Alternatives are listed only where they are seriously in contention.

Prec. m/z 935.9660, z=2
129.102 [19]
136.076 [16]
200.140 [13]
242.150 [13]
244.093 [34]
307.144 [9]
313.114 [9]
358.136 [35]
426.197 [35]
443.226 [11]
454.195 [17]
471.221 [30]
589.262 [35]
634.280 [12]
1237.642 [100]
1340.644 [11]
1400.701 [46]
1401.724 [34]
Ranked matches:
1) GGENIYPTEVEQFLFK [90%]
Chemical formula: C87H127N19O27
Error: +1.4 ppm
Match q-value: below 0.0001
Protein match: Medium-chain acyl-CoA ligase ACSF2, mitochondrial (acs-1, Q9UAV8)
Position in protein: 510-525
Fragment annotation:
y10 1237.64
y11 +Y 1400.70
b3 +GGE 244.09
b4 +N 358.14
b5 +I 471.22
b6 +Y 634.28
y1-H2O 129.10
b5-NH3 454.20
a5 443.23
imm(Y) 136.08

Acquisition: Origin (species): Caenorhabditis elegans. Conditions of this sample: material: whole animals, neuronal proteins labelled by TurboID; genotype: pan-neuronal pkc-1(A160E) gain of function; pan-neuronal TurboID; time: young adult; extract: streptavidin-enriched proteins, total peptides. Protease: trypsin. Which instrument and fragmentation? Q Exactive HF and HCD.